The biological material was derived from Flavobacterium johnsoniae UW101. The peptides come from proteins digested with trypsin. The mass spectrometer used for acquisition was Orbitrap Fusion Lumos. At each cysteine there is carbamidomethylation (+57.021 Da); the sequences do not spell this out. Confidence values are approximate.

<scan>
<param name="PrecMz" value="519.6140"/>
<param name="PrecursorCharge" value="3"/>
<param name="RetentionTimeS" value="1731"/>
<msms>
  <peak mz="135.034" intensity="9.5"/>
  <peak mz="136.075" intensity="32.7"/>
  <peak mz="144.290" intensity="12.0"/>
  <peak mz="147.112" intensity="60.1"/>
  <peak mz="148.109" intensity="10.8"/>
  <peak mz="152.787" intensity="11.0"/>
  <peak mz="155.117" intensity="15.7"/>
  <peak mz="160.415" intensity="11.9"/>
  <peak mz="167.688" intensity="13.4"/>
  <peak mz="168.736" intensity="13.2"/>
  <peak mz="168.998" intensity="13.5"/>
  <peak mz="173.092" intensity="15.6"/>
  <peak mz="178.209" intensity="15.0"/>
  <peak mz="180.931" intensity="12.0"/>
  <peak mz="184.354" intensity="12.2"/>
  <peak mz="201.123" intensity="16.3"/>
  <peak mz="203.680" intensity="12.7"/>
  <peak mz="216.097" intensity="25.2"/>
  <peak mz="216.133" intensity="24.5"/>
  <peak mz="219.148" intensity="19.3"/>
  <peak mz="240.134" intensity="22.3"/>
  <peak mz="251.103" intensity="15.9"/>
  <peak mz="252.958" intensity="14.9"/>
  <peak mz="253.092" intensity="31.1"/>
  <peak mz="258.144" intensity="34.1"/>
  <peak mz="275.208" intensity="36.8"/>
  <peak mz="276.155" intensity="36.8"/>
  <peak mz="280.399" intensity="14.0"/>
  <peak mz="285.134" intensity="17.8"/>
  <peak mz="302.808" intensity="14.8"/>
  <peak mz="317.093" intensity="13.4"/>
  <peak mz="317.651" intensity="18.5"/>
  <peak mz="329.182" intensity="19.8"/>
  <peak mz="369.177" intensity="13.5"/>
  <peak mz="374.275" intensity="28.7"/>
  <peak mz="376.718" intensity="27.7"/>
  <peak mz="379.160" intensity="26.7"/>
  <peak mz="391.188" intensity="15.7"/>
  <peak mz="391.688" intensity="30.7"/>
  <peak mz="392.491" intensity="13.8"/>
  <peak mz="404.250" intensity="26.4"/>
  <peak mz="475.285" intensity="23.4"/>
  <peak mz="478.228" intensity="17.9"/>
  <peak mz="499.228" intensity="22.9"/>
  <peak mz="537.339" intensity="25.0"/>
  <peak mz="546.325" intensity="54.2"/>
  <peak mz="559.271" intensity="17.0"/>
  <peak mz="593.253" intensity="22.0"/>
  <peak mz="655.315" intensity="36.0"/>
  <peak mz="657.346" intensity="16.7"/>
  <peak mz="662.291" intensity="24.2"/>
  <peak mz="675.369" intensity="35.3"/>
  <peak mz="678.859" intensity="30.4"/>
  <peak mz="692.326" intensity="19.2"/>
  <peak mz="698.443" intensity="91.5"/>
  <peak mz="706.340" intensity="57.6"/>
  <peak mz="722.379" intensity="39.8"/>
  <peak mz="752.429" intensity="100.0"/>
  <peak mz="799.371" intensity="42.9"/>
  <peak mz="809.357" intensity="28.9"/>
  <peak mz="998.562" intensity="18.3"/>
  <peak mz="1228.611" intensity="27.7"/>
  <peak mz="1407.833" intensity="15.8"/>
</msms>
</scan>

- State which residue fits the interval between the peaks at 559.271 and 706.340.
  It works out to 147.069, which fits phenylalanine (F) (residue mass 147.068).

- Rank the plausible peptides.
  1. ISKDDFVSQYVKK, probability 99%

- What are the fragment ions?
  147.112 y1 | 275.208 y2 | 374.275 y3 | 537.339 y4 | 752.429 y6 | 376.718 y6 2+ | 998.562 y8 | 1228.611 y10 | 678.859 y11 2+ | 722.379 y12 2+ | 201.123 b2 | 559.271 b5 | 706.340 b6 | 379.160 internal-SQY | 478.228 internal-VSQY | 136.075 Y immonium
Likely co-fragmented peptide: VFHDYFAEAAKEK, 3+, precursor 518.92. Ions: 276.155 y2 | 404.250 y3 | 475.285 y4 | 499.228 b4 | 546.325 y5 | 662.291 b5 | 675.369 y6 | 809.357 b6